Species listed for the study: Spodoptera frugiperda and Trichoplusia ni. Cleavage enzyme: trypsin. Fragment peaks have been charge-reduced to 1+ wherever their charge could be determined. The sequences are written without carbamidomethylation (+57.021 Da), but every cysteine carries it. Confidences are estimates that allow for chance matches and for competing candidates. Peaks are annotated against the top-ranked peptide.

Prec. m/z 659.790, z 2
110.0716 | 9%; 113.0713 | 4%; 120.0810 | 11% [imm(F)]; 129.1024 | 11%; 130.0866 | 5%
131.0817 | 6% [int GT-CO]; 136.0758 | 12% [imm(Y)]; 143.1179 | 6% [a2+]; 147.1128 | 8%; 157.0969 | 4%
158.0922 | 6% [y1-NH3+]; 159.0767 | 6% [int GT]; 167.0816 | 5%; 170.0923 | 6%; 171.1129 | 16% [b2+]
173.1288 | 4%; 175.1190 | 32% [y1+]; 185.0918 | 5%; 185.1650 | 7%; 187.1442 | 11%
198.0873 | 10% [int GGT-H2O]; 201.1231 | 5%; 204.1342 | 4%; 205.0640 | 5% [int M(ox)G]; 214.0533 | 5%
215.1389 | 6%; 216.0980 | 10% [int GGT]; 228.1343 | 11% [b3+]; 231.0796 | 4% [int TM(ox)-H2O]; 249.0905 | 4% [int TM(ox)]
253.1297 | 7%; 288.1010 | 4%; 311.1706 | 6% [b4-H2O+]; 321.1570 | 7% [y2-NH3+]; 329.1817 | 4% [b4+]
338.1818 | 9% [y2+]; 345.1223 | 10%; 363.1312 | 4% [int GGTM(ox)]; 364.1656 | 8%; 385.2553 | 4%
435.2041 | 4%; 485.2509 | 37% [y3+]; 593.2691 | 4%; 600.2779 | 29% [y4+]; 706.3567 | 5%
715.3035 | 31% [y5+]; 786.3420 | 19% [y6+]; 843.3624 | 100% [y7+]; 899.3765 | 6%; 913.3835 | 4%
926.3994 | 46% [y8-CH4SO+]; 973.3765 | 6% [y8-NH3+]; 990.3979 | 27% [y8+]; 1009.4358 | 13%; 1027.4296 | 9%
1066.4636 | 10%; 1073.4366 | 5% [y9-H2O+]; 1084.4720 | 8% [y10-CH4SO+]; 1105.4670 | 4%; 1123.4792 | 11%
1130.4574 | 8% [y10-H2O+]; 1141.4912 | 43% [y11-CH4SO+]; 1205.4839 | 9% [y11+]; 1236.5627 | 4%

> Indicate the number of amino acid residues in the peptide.
Number of residues: 12.

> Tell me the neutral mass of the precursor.
Mass (neutral) 1317.565 Da, computed as (m/z − 1.00728) × 2.

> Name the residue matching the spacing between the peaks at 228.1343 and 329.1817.
Measured gap 101.0474 versus residue mass 101.0477: a match to threonine (T).

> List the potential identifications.
* IGGTM(ox)GADDFYR | almost certain, 99%

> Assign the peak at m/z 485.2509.
What appears at m/z 485.2509 is y3+, namely the last 3 residues (FYR), charge 1+.

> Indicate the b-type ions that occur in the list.
b2, b3 and b4.

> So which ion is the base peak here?
m/z 843.3624 = y7+; the last 7 residues (GADDFYR), charge 1+.